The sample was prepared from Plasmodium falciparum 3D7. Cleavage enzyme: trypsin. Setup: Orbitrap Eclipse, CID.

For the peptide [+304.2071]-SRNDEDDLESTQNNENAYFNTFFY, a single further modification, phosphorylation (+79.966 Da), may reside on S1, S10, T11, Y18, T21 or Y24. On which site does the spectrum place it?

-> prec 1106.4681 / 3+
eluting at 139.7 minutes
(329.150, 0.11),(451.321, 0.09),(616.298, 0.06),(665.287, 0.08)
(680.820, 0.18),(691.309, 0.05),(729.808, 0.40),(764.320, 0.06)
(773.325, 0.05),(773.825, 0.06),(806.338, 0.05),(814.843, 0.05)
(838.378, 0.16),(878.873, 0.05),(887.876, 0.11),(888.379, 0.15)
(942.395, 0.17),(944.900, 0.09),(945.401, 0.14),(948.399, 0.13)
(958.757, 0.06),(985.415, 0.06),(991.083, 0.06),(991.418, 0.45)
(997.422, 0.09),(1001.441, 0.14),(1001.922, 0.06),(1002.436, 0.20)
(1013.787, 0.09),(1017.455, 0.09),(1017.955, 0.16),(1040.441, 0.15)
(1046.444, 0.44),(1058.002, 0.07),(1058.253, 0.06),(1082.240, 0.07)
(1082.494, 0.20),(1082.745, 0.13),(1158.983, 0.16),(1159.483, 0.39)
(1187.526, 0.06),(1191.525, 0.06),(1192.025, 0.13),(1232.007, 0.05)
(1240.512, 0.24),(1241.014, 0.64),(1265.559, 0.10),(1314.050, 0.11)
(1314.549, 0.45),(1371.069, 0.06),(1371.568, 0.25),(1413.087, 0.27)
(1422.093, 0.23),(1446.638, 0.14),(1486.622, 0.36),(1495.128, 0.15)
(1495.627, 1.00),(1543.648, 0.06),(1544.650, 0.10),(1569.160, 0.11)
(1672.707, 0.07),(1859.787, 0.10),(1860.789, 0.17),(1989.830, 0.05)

Placement on S1 fits b(8)(2+) at 665.287, b(9)(2+) at 729.808 and y(15) at 1859.787; placement on S10 does not. Judged by b(8)(2+) at 665.287, b(9)(2+) at 729.808 and y(15) at 1859.787, the fit is to S1 and not to T11. Compatible with b(9)(2+) at 729.808, y(7) at 1001.441 and b(17)(2+) at 1158.983: S1. Not compatible: Y18. The modification is placed on S1, which gives [+304.2071]-S[+79.9663]RNDEDDLESTQNNENAYFNTFFY.

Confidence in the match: very strong, 99%
Peak identities: 329.150 (y(2)), 691.309 (y(5)), 838.378 (y(6)), 1001.441 (y(7)), 1543.648 (y(12)), 1859.787 (y(15)), 665.287 (b(8)(2+)), 729.808 (b(9)(2+)), 773.325 (b(10)(2+)), 887.876 (b(12)(2+)), 944.900 (b(13)(2+)), 1001.922 (b(14)(2+)), 1158.983 (b(17)(2+)), 1240.512 (b(18)(2+)), 1314.050 (b(19)(2+)), 1371.069 (b(20)(2+)), 1495.128 (b(22)(2+)), 616.298 (b(8)-H3PO4(2+)), 680.820 (b(9)-H3PO4(2+)), 764.320 (b(10)-H2O(2+)), 814.843 (b(11)-H2O(2+)), 878.873 (b(12)-H2O(2+)), 1017.455 (b(15)-H3PO4(2+)), 1191.525 (b(18)-H3PO4(2+)), 1232.007 (b(18)-NH3(2+)), 1413.087 (b(21)-NH3(2+)), 1486.622 (b(22)-NH3(2+)), 773.825 (b(10)(2+)+i), 888.379 (b(12)(2+)+i), 945.401 (b(13)(2+)+i), 1017.955 (b(15)-H3PO4(2+)+i), 1159.483 (b(17)(2+)+i), 1192.025 (b(18)-H3PO4(2+)+i), 1241.014 (b(18)(2+)+i), 1544.650 (y(12)+i), 1860.789 (y(15)+i)